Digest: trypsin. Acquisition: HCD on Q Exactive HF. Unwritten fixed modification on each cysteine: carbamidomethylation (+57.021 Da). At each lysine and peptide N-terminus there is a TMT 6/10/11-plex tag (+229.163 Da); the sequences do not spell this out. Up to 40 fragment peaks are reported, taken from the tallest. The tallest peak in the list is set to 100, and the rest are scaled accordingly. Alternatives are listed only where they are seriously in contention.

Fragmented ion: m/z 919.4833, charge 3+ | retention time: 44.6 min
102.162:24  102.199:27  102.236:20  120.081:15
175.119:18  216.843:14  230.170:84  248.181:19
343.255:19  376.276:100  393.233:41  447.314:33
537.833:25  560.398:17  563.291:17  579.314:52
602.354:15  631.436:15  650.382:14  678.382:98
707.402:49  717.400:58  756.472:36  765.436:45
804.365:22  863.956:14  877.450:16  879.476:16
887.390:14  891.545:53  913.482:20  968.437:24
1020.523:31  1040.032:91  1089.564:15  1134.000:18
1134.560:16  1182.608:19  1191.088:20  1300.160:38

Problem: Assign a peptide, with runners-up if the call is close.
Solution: YWVPVEYEEEEKPEDK (confidence 99%)

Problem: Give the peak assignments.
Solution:
m/z 376.276: y1
m/z 717.400: y4
m/z 537.833: y5²⁺
m/z 602.354: y6²⁺
m/z 877.450: y10²⁺
m/z 1040.032: y13²⁺
m/z 1089.564: y14²⁺
m/z 1182.608: y15²⁺
m/z 393.233: b1
m/z 579.314: b2
m/z 678.382: b3
m/z 1020.523: b12²⁺
m/z 1191.088: b15²⁺
m/z 650.382: a3
m/z 913.482: p-H2O³⁺
m/z 230.170: intact tag

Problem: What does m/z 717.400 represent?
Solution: m/z 717.400 corresponds to y4, i.e. the last 4 residues (PEDK), charge 1+.

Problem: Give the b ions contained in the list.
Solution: b1, b2, b3, b12 and b15.

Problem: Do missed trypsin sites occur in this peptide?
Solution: Missed sites: 0.